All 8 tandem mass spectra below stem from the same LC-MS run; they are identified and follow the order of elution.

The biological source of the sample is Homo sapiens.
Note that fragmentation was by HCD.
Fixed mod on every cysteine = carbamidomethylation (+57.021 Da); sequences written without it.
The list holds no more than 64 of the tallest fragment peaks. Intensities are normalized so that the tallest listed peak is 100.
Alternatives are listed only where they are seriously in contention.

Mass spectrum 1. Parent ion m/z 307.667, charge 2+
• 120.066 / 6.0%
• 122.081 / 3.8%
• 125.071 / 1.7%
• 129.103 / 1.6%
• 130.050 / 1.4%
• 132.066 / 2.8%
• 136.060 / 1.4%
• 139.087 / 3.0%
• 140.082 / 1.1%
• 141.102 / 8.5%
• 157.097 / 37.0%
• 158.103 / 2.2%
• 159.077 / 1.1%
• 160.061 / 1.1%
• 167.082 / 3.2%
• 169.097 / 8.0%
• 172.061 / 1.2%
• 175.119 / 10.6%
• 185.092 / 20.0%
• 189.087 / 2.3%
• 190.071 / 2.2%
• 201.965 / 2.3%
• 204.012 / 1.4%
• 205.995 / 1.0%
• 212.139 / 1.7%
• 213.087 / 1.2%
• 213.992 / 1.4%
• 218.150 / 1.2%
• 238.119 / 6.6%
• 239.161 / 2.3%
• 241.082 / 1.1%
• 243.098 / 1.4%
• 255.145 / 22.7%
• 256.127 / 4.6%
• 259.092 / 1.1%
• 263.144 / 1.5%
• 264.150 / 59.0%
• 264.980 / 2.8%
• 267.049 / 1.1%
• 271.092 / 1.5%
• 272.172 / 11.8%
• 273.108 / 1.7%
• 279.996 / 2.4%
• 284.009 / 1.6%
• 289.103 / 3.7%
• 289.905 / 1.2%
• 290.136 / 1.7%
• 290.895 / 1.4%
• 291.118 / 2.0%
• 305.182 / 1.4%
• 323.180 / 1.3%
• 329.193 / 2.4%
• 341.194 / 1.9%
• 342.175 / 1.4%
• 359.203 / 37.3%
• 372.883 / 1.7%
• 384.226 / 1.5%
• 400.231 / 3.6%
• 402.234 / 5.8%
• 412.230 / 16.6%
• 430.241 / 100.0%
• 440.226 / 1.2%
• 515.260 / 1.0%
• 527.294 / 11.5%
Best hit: SPASPR
How sure: confident
Alternative assignments: none
Modifications: none | Theoretical neutral mass: 613.3184 Da | Measured neutral mass: 613.319 Da | Order not fixed by the main ion series: none
Explained peaks: int. PA-CO = 141.102, a(2) = 157.097, int. AS = 159.077, b(2)-H2O = 167.082, int. PA = 169.097, y(1) = 175.119, b(2) = 185.092, b(3)-H2O = 238.119, y(2)-NH3 = 255.145, b(3) = 256.127, y(5)^2 = 264.150, y(2) = 272.172, y(3)-H2O = 341.194, y(3)-NH3 = 342.175, y(3) = 359.203, y(4)-H2O = 412.230, y(4) = 430.241, y(5) = 527.294

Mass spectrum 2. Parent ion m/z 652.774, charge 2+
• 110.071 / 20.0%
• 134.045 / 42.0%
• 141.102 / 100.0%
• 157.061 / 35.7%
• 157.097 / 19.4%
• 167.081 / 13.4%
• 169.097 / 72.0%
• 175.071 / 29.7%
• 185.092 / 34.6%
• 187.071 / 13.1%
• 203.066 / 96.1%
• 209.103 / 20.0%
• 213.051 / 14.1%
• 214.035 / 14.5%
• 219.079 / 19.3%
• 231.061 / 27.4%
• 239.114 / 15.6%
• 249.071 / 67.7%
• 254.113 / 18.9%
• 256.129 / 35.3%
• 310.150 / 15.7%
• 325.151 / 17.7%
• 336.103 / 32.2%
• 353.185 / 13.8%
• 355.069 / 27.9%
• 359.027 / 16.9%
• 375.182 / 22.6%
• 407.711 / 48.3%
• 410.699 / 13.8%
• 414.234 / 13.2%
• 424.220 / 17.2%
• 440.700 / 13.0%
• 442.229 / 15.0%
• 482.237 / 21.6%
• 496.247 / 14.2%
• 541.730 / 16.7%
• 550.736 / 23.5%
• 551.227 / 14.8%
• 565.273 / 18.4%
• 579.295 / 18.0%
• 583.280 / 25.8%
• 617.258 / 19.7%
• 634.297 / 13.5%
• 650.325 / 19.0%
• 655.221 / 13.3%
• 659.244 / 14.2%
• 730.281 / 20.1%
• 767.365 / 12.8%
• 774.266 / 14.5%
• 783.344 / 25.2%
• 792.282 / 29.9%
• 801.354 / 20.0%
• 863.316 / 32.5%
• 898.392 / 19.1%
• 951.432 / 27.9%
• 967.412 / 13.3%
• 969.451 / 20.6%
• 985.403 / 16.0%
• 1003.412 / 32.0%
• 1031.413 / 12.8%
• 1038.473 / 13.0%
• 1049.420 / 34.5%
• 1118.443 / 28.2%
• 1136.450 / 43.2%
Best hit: APSSVAHTSMSDN(deam)
How sure: confident
Alternative assignments: none
Modifications: deamidation on N13 | Theoretical neutral mass: 1303.5350 Da | Protein's organism: Homo sapiens | Measured neutral mass: 1303.533 Da | Order not fixed by the main ion series: S4-V5, T8-M10
Explained peaks: imm. H = 110.071, y(1) = 134.045, a(2) = 141.102, int. SS-H2O = 157.061, int. PS-CO = 157.097, int. PS-H2O = 167.081, b(2) = 169.097, int. SS = 175.071, int. PS = 185.092, int. SD = 203.066, int. AH = 209.103, int. SM = 219.079, y(2)-H2O = 231.061, int. HT = 239.114, y(2) = 249.071, b(3) = 256.129, int. AHT = 310.150, b(4)-H2O = 325.151, y(3) = 336.103, b(9)-H2O^2 = 410.699, a(5) = 414.234, b(5)-H2O = 424.220, b(5) = 442.229, y(12)^2 = 617.258, b(7) = 650.325, y(6) = 655.221, y(7)-H2O = 774.266, y(7) = 792.282, y(8) = 863.316, b(10)-H2O = 951.432, b(10) = 969.451, y(10)-H2O = 1031.413, b(11)-H2O = 1038.473, y(10) = 1049.420, y(11)-H2O = 1118.443, y(11) = 1136.450

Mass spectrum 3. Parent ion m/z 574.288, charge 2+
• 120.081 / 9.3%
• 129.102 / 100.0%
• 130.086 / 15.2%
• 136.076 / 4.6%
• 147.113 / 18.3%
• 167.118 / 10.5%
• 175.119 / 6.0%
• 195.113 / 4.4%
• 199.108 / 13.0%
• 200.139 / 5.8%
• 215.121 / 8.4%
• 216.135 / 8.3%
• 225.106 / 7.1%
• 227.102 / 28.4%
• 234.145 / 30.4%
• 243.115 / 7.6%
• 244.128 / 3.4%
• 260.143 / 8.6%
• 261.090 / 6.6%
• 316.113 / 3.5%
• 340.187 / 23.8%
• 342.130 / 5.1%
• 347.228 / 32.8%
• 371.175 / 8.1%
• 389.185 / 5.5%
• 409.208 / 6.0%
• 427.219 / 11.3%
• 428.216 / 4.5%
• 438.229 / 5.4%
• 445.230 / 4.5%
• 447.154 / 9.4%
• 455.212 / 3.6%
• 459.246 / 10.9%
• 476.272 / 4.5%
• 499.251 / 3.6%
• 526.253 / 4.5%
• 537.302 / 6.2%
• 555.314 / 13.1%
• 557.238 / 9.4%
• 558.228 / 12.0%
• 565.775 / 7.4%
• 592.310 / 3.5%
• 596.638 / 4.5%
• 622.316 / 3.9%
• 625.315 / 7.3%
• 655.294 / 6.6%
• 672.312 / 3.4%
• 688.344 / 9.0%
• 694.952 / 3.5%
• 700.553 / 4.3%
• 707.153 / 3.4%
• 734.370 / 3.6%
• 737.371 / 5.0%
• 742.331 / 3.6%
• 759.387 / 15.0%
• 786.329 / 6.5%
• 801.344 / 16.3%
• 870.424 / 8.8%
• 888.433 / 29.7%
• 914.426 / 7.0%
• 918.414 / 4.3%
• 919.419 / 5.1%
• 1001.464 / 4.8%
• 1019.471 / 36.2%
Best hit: KMEADPELSK
How sure: confident
Alternative assignments: none
Modifications: none | Theoretical neutral mass: 1146.5591 Da | Protein's organism: Homo sapiens | Measured neutral mass: 1146.561 Da | Order not fixed by the main ion series: A4-P6
Explained peaks: y(1)-H2O = 129.102, y(1)-NH3 = 130.086, y(1) = 147.113, int. PE-CO = 199.108, y(2)-H2O = 216.135, int. PE = 227.102, y(2) = 234.145, b(2)-NH3 = 243.115, b(2) = 260.143, int. ME = 261.090, int. EAD = 316.113, int. PEL = 340.187, int. DPE = 342.130, y(3) = 347.228, b(3)-H2O = 371.175, b(3) = 389.185, int. PELS = 427.219, int. MEAD = 447.154, int. DPEL = 455.212, y(4)-NH3 = 459.246, y(4) = 476.272, y(5)-H2O = 555.314, b(5)-H2O = 557.238, b(5)-NH3 = 558.228, prec-NH3^2 = 565.775, y(7) = 759.387, b(7) = 801.344, y(8)-H2O = 870.424, y(8) = 888.433, b(8) = 914.426, b(9) = 1001.464, y(9) = 1019.471

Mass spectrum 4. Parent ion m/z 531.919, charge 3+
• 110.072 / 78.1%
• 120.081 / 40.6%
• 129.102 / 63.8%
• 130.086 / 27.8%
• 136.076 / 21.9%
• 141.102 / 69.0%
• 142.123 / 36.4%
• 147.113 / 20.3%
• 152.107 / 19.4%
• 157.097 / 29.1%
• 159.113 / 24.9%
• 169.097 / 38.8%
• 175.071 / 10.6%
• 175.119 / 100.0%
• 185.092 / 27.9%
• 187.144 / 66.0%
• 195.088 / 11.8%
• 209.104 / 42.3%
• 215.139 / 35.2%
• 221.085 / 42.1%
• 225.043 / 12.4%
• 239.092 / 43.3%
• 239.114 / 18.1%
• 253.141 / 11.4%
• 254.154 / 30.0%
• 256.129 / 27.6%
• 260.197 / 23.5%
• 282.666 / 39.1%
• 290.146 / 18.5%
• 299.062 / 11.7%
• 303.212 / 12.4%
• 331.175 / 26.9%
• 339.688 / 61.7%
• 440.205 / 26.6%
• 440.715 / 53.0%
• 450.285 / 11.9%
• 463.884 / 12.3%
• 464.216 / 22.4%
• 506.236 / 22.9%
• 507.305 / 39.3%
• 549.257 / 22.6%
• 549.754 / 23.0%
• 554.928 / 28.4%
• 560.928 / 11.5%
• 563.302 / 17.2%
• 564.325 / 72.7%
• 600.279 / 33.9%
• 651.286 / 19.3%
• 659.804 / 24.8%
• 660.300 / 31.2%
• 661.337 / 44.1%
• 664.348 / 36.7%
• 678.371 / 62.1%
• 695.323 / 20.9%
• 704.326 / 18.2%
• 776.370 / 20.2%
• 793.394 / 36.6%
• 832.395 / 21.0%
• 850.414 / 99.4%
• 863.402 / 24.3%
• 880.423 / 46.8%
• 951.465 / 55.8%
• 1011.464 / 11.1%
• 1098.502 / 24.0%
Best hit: SVAHTSMSDNGGFKR
How sure: confident
Alternative assignments: none
Modifications: none | Theoretical neutral mass: 1592.7365 Da | Protein's organism: Homo sapiens | Measured neutral mass: 1592.735 Da | Order not fixed by the main ion series: S1-V2, A3-H4
Explained peaks: imm. H = 110.072, imm. F = 120.081, a(2) = 159.113, b(2)-H2O = 169.097, y(1) = 175.119, int. AH = 209.104, int. HT = 239.114, y(4)^2 = 254.154, y(5)^2 = 282.666, y(2) = 303.212, y(6)-NH3^2 = 331.175, y(6)^2 = 339.688, y(8)^2 = 440.715, y(3) = 450.285, y(9)^2 = 506.236, y(4) = 507.305, y(10)^2 = 549.754, y(5) = 564.325, y(11)^2 = 600.279, y(12)-H2O^2 = 659.804, y(12)-NH3^2 = 660.300, y(6)-NH3 = 661.337, y(6) = 678.371, y(13)-H2O^2 = 695.323, y(13)^2 = 704.326, y(7)-NH3 = 776.370, y(7) = 793.394, y(8)-NH3 = 863.402, y(8) = 880.423, y(9) = 1011.464, y(10) = 1098.502

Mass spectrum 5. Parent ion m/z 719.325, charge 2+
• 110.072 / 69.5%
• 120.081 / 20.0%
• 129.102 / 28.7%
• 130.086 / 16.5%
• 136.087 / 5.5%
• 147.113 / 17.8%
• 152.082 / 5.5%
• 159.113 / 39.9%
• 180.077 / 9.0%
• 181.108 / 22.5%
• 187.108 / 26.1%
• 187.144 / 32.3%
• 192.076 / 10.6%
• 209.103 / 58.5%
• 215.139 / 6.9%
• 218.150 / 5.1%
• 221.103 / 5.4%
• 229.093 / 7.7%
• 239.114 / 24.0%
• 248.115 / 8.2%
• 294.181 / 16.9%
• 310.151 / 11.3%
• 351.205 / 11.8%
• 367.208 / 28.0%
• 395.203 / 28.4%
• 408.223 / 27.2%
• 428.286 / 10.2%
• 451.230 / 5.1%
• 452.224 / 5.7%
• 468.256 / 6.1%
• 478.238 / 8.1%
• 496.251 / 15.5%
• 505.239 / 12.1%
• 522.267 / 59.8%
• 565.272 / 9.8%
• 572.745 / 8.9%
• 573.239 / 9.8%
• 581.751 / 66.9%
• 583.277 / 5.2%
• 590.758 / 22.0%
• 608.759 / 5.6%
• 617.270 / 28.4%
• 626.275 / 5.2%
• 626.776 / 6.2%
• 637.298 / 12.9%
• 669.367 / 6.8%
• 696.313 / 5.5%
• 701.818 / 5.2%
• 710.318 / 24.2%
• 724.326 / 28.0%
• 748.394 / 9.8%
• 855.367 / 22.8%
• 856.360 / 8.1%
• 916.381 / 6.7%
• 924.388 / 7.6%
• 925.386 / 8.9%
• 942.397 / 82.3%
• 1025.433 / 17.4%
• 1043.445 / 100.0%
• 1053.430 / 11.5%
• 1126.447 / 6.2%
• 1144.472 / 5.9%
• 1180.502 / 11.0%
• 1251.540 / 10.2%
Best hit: SVAHTSMSDNGGFK
How sure: confident
Alternative assignments: none
Modifications: none | Theoretical neutral mass: 1436.6354 Da | Protein's organism: Homo sapiens | Measured neutral mass: 1436.635 Da | Order not fixed by the main ion series: S1-V2
Explained peaks: imm. H = 110.072, imm. F = 120.081, y(1)-H2O = 129.102, y(1)-NH3 = 130.086, y(1) = 147.113, a(2) = 159.113, int. AH-CO = 181.108, b(2) = 187.108, int. AH = 209.103, int. HT-H2O = 221.103, int. NGG = 229.093, int. HT = 239.114, y(2) = 294.181, int. AHT = 310.151, y(3) = 351.205, a(4) = 367.208, b(4) = 395.203, y(4) = 408.223, a(5) = 468.256, b(5)-H2O = 478.238, b(5) = 496.251, y(5)-NH3 = 505.239, y(5) = 522.267, b(6)-H2O = 565.272, y(11)-H2O^2 = 581.751, y(11)^2 = 590.758, y(12)-H2O^2 = 617.270, y(12)^2 = 626.275, y(12)^2 13C = 626.776, y(6) = 637.298, b(7)-H2O = 696.313, prec-H2O^2 = 710.318, y(7) = 724.326, y(8) = 855.367, b(9) = 916.381, y(9)-H2O = 924.388, y(9)-H2O 13C = 925.386, y(9) = 942.397, y(10)-H2O = 1025.433, y(10) = 1043.445, b(12)-H2O = 1126.447, b(12) = 1144.472, y(11) = 1180.502, y(12) = 1251.540

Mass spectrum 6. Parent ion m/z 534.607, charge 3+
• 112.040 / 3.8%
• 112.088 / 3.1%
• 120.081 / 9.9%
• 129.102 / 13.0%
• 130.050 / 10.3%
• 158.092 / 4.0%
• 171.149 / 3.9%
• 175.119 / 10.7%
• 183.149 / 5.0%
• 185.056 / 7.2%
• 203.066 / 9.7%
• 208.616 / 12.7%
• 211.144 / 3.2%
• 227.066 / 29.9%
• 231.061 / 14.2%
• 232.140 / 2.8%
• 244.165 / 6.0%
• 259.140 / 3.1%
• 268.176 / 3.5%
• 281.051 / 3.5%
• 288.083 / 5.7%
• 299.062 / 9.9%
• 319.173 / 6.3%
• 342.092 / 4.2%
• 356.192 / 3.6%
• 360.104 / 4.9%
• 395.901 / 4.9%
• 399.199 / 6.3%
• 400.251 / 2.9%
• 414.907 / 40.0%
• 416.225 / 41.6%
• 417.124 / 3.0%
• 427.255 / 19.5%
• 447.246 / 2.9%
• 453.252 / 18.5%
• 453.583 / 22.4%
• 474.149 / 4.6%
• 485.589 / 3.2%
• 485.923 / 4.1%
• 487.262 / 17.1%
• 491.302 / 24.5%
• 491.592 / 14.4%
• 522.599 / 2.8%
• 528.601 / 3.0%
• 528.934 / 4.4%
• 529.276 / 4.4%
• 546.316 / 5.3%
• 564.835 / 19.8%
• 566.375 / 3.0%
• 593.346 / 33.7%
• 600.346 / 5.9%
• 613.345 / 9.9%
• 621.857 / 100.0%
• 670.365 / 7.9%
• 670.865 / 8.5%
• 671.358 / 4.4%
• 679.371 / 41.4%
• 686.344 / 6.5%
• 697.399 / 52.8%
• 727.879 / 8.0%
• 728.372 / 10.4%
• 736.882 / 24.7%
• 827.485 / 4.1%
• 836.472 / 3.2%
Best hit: (carb)-SDNGGFKRPLAPSGR
How sure: fairly confident
Alternative assignments: none
Modifications: carbamylation on the N-terminus | Theoretical neutral mass: 1600.8070 Da | Protein's organism: Homo sapiens | Measured neutral mass: 1600.799 Da | Order not fixed by the main ion series: S1-N3
Explained peaks: imm. R-NH3 = 112.088, imm. F = 120.081, y(1)-NH3 = 158.092, y(1) = 175.119, int. PL-CO = 183.149, y(4)^2 = 208.616, int. PL = 211.144, y(2) = 232.140, y(3) = 319.173, y(4)-NH3 = 399.199, y(12)^3 = 414.907, y(4) = 416.225, y(8)^2 = 427.255, y(5) = 487.262, y(9)^2 = 491.302, prec-H2O^3 = 528.601, prec-NH3^3 = 528.934, y(10)^2 = 564.835, y(11)^2 = 593.346, y(6) = 600.346, y(12)-NH3^2 = 613.345, y(12)^2 = 621.857, y(13)-NH3^2 = 670.365, y(13)-NH3^2 13C = 670.865, y(7) = 697.399, y(14)-NH3^2 = 727.879, y(8)-NH3 = 836.472

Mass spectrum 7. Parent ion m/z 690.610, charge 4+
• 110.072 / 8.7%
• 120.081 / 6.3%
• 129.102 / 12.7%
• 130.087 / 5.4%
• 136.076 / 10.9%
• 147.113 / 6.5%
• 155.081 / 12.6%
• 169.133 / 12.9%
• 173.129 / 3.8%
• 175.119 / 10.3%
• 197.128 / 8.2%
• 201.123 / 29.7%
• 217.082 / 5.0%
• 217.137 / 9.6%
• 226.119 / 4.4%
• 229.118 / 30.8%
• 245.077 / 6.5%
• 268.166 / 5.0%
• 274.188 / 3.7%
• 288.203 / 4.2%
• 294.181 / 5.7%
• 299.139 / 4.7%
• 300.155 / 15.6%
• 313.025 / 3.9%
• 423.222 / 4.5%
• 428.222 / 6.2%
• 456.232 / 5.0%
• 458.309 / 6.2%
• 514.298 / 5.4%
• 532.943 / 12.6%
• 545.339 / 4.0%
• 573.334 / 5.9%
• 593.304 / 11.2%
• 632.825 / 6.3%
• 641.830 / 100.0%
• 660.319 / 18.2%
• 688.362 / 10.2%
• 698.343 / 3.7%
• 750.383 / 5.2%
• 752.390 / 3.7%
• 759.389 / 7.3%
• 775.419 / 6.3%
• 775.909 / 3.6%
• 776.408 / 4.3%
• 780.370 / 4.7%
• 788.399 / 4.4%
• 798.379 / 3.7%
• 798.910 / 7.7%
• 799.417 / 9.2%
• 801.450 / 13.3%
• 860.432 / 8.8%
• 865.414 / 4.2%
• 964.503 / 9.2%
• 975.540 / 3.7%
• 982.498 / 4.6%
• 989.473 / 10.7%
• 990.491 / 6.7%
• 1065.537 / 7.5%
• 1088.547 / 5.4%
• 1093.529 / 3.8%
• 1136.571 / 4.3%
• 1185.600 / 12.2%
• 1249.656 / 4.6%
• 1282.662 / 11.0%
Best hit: VEALSGSVHSGSVPGLPPVETVGFHGSR
How sure: fairly confident
Alternative assignments: none
Modifications: none | Theoretical neutral mass: 2758.4038 Da | Protein's organism: Homo sapiens | Measured neutral mass: 2758.411 Da | Order not fixed by the main ion series: V1-E2, L4-L16, G23-F24, H25-S27
Explained peaks: imm. H = 110.072, imm. F = 120.081, int. PG = 155.081, int. VP-CO = 169.133, y(1) = 175.119, int. VP = 197.128, a(2) = 201.123, b(2) = 229.118, int. PGL = 268.166, int. PPV = 294.181, b(3) = 300.155, int. PPVE = 423.222, y(12)^3 = 428.222, y(4) = 456.232, y(11)^2 = 593.304, y(12)-H2O^2 = 632.825, y(12)^2 = 641.830, y(6) = 660.319, y(7) = 759.389, y(8) = 860.432, y(9) = 989.473, y(10) = 1088.547, b(12)-H2O = 1093.529, y(11) = 1185.600, y(12) = 1282.662

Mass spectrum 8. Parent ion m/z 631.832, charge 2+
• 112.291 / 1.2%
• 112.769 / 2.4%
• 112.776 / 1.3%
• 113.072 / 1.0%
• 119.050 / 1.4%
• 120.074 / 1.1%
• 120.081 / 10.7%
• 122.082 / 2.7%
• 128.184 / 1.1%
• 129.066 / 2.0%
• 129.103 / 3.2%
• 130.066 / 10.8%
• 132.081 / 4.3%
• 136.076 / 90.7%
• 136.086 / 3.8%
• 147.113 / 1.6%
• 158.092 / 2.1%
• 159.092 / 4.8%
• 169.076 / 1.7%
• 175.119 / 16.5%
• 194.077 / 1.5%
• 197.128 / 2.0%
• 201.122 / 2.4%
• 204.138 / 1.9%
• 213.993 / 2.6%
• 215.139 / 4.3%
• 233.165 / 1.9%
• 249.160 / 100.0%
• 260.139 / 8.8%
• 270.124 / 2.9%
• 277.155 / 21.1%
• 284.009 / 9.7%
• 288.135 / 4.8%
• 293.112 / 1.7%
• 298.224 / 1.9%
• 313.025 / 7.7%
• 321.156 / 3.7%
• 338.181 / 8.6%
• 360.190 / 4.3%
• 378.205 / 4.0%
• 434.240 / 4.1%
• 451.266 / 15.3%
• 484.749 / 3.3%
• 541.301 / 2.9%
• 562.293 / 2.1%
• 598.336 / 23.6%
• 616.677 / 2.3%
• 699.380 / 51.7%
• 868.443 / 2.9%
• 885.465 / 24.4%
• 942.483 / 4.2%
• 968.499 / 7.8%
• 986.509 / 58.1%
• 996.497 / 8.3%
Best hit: YLTWTFLYR
How sure: confident
Alternative assignments: none
Modifications: none | Theoretical neutral mass: 1261.6495 Da | Protein's organism: Homo sapiens | Measured neutral mass: 1261.649 Da | Order not fixed by the main ion series: Y1-L2
Explained peaks: imm. F = 120.081, imm. Y = 136.076, y(1)-NH3 = 158.092, imm. W = 159.092, y(1) = 175.119, int. LT-H2O = 197.128, int. LT = 215.139, a(2) = 249.160, int. TW-CO = 260.139, int. TW-H2O = 270.124, b(2) = 277.155, int. TW = 288.135, y(2)-NH3 = 321.156, y(2) = 338.181, b(3)-H2O = 360.190, b(3) = 378.205, y(3)-NH3 = 434.240, y(3) = 451.266, y(7)-H2O^2 = 484.749, y(8)-H2O^2 = 541.301, y(4) = 598.336, y(5) = 699.380, y(6)-NH3 = 868.443, y(6) = 885.465, y(7)-H2O = 968.499, y(7) = 986.509